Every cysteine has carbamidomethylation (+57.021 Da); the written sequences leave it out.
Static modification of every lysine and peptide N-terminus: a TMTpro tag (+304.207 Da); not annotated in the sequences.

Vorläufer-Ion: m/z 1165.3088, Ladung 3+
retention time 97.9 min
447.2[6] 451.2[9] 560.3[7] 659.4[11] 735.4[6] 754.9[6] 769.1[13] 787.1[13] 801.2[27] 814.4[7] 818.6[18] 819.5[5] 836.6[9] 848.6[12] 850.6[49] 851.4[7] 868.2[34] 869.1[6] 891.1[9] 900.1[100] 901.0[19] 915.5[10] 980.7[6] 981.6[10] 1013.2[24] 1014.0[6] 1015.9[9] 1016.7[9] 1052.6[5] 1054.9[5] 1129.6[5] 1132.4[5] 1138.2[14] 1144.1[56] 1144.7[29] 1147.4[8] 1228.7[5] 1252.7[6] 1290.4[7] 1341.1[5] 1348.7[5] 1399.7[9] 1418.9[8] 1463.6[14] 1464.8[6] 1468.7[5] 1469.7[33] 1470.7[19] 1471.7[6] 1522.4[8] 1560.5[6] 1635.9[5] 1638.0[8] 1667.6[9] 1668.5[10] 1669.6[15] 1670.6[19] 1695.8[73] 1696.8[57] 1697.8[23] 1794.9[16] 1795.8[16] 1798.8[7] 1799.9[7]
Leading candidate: AALVGGTTM[Oxidation]IIDHVVPEPGSSLLTSFEK (prob. 0.90)
Chemical formula: C144[13C]14H259N33[15N]4O48S
Monoisotopic mass: 3492.9035 Da
Intensity explained: 61%
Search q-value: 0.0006
From protein: Dihydropyrimidinase-related protein 1 (CRMP1, Q14194)
Protein positions: 95-122
Taxon: Homo sapiens
Observed mass: 3492.905 Da
Annotation: b2 (447.2), y1 (451.2), b3 (560.3), b4 (659.4), y11^2 (735.4), b13^2 (801.2), y4 (814.4), y13^2 (848.6), b14^2 (850.6), y21-18^3 (868.2), b15-18^2 (891.1), b15^2 (900.1), y5 (915.5), b17^2 (1013.2), y16^2 (1015.9), b18-18^2 (1052.6), y8 (1228.7), b23^2 (1290.4), b11 (1348.7), b12 (1463.6), b12 iso1 (1464.8), y11 (1469.7), y11 iso1 (1470.7), b27^2 (1522.4), y13 (1695.8), y13 iso1 (1696.8), y14 (1794.9), y14 iso1 (1795.8), b15 (1798.8), b15 iso1 (1799.9)

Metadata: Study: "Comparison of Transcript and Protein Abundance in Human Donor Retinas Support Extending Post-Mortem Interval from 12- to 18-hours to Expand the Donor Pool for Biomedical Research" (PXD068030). The sample was sourced from Homo sapiens. The peptides come from proteins digested with trypsin. MS2 spectra: CID, acquired on Orbitrap Eclipse. MS2 resolution: low (0.5 m/z tolerance).